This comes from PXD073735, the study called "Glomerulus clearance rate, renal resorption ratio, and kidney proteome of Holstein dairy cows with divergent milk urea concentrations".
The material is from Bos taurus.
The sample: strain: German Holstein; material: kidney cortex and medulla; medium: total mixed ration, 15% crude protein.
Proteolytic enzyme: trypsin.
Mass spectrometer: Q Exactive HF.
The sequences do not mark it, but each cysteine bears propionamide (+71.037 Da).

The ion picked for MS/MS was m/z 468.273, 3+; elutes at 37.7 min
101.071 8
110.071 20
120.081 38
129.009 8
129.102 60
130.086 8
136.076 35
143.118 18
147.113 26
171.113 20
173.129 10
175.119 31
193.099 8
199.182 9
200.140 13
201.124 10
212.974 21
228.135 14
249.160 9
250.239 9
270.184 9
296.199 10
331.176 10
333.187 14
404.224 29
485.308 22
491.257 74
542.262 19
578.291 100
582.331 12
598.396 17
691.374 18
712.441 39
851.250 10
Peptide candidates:
* SKGVILNISSATGR [confident, 98%]
PTMs: none | Matched intensity: 53% | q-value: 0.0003 | Source protein: Very-long-chain 3-oxoacyl-CoA reductase (HSD17B12, F6RBM0) | Protein positions: 238-251 | Taxon: Bos taurus | Precursor neutral mass: 1401.797 Da | Order not shown by the fragments: S1-I5, T12-G13
Fragment ions: y6 578.291; y5 491.257; b7 712.441; y1 175.119; y4 404.224; b5 485.308; y7 691.374; b6 598.396; int. LN 228.135; y3 333.187; int. LN-CO 200.140; int. IS-CO 173.129; int. IS 201.124; int. GVI 270.184